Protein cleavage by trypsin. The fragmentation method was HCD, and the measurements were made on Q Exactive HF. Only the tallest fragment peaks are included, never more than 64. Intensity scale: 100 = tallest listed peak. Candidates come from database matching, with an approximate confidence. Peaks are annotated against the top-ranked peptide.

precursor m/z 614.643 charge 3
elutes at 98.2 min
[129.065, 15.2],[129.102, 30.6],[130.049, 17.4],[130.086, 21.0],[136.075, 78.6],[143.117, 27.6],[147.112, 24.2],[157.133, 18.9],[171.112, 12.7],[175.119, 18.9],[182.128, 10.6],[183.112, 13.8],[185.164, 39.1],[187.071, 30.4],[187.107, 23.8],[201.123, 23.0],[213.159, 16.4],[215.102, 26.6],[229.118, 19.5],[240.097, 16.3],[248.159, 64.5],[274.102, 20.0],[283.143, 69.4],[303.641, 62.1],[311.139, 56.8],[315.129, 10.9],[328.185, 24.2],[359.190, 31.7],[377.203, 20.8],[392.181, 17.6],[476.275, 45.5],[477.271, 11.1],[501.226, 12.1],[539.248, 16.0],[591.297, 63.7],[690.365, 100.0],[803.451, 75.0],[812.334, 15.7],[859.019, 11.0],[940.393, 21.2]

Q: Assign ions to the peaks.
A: 129.102 y1-H2O | 130.086 y1-NH3 | 136.075 imm. Y | 147.112 y1 | 185.164 internal-VL-CO | 187.071 internal-GE | 187.107 internal-VD-CO | 201.123 internal-LD-CO | 213.159 internal-VL | 215.102 internal-VD | 229.118 internal-LD | 248.159 y2 | 274.102 internal-SGE | 283.143 a2 | 311.139 b2 | 315.129 internal-GEQ | 328.185 internal-LVD | 359.190 y3-H2O | 377.203 y3 | 392.181 internal-YLD | 476.275 y4 | 539.248 b4 | 591.297 y5 | 690.365 y6 | 803.451 y7 | 812.334 b7 | 940.393 b8

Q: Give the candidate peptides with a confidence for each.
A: FYLDSGEQVLVDVETK
Conf.: secure

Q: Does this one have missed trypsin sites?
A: No missed cleavages.